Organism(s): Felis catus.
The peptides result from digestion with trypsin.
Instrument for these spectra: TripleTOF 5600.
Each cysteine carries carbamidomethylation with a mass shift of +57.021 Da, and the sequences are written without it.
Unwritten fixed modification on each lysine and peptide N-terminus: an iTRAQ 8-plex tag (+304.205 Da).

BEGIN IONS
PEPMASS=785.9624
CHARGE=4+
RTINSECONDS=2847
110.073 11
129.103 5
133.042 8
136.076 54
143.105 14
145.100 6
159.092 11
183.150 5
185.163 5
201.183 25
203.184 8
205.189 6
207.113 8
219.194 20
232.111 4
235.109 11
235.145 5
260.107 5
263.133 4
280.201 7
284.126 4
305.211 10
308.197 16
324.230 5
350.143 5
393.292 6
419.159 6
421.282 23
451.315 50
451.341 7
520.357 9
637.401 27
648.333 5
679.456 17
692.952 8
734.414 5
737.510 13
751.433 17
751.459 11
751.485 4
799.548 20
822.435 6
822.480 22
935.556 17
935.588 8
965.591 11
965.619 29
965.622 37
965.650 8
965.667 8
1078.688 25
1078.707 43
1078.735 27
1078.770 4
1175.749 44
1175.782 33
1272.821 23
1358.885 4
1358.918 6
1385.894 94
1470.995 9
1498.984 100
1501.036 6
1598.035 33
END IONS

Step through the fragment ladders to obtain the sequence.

The neutral mass calculated from the precursor m/z 785.9624 and charge 4+ is 3139.820 Da.

Take water plus a proton (19.018) as the start and read the y series from the C-terminus:
y1 451.315: +432.297 = K(+304.21)
y2 637.401: +186.086 = W
y3 751.433: +114.032 = N
y4 822.480: +71.047 = A
y5 935.556: +113.076 = L/I
Last y -> MH+ (whole peptide): 2205.27 = residues left unassigned

b series, N-terminal residue first, counted from a proton (1.007):
b1 737.510: +736.503 = K(+304.21) with the terminal +304.21
b3 965.622: +228.112 = perhaps D + L/I, or E + V, or M + P (order unknown)
b4 1078.707: +113.085 = L/I
b5 1175.749: +97.042 = P
b6 1272.821: +97.072 = P
b7 1385.894: +113.073 = L/I
b8 1498.984: +113.090 = L/I
b9 1598.035: +99.051 = V

Given the precursor mass, the b ion at 1598.035 and the y ion at 935.556 break bonds that are 608.24 apart: residues left unassigned

These singly charged ions give only part of the sequence: K{228.112}LPPLLV{608.24}LANWK. Mass does not tell L from I, so L stands for either.

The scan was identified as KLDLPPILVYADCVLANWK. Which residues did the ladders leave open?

Gap 228.112 -> LD (228.111)
Gap 608.24 -> YADC[Carbamidomethyl]V (608.226)
Calculated mass 3139.824 Da; observed 3139.820 Da.

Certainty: high
Identified fragments:
ion	m/z
imm. C(cam)	133.042
imm. Y	136.076
imm. W	159.092
YA-CO internal	207.113
CV-CO internal	232.111
YA internal	235.109
CV internal	260.107
intact tag	305.211
LPP internal	308.197
PIL internal	324.230
LPPI internal	421.282
y1	451.315
y2	637.401
y3-NH3	734.414
b1	737.510
y3	751.433
y4	822.480
y5	935.556
b12-NH3++	965.591
b3	965.622
b4	1078.707
b5	1175.749
b6	1272.821
b7	1385.894
b8	1498.984
b9	1598.035